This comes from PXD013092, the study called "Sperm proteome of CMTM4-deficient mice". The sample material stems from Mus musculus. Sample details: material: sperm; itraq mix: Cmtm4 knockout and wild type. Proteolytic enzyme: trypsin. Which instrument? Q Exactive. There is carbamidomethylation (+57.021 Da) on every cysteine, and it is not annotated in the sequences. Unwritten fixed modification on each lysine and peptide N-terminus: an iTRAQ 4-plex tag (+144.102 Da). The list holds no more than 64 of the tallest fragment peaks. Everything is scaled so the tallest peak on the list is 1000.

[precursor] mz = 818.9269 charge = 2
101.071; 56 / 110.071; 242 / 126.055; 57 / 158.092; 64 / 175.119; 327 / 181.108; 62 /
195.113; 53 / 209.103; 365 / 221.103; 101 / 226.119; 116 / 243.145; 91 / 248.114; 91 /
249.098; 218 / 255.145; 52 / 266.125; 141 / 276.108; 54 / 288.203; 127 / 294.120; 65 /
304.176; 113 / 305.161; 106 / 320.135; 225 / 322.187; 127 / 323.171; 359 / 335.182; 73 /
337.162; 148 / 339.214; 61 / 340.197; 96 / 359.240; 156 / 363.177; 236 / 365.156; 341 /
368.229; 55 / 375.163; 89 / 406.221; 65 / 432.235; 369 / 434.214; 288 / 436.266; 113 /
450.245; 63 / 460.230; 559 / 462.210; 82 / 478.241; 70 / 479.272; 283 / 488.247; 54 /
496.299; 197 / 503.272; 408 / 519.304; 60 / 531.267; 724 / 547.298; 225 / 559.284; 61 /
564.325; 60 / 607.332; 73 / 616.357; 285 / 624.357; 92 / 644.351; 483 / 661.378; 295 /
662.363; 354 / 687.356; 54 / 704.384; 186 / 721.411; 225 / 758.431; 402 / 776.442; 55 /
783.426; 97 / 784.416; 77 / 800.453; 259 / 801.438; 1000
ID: DDLALFCLQELR, probability 90%
PTMs: only the fixed ones
Error: -1.2 ppm
Intensity explained: 6%
Backbone bonds with an ion: 5 of 11
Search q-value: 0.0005
Taxon: Mus musculus
Neutral mass: 1635.839 Da
Order taken from the database: D1-D2, L5-E10
Peak labels:
101.071; 56 (immonium Q) / 110.071; 242 (n/a) / 126.055; 57 (n/a) / 158.092; 64 (y1-NH3) / 175.119; 327 (y1) / 181.108; 62 (n/a) /
195.113; 53 (n/a) / 209.103; 365 (n/a) / 221.103; 101 (n/a) / 226.119; 116 (n/a) / 243.145; 91 (n/a) / 248.114; 91 (n/a) /
249.098; 218 (n/a) / 255.145; 52 (n/a) / 266.125; 141 (n/a) / 276.108; 54 (n/a) / 288.203; 127 (y2) / 294.120; 65 (n/a) /
304.176; 113 (n/a) / 305.161; 106 (n/a) / 320.135; 225 (n/a) / 322.187; 127 (n/a) / 323.171; 359 (n/a) / 335.182; 73 (n/a) /
337.162; 148 (n/a) / 339.214; 61 (n/a) / 340.197; 96 (n/a) / 359.240; 156 (n/a) / 363.177; 236 (n/a) / 365.156; 341 (n/a) /
368.229; 55 (n/a) / 375.163; 89 (b2) / 406.221; 65 (n/a) / 432.235; 369 (n/a) / 434.214; 288 (n/a) / 436.266; 113 (n/a) /
450.245; 63 (n/a) / 460.230; 559 (n/a) / 462.210; 82 (n/a) / 478.241; 70 (n/a) / 479.272; 283 (n/a) / 488.247; 54 (b3) /
496.299; 197 (n/a) / 503.272; 408 (n/a) / 519.304; 60 (n/a) / 531.267; 724 (n/a) / 547.298; 225 (n/a) / 559.284; 61 (b4) /
564.325; 60 (n/a) / 607.332; 73 (n/a) / 616.357; 285 (n/a) / 624.357; 92 (n/a) / 644.351; 483 (n/a) / 661.378; 295 (n/a) /
662.363; 354 (n/a) / 687.356; 54 (n/a) / 704.384; 186 (n/a) / 721.411; 225 (n/a) / 758.431; 402 (n/a) / 776.442; 55 (n/a) /
783.426; 97 (n/a) / 784.416; 77 (n/a) / 800.453; 259 (n/a) / 801.438; 1000 (n/a)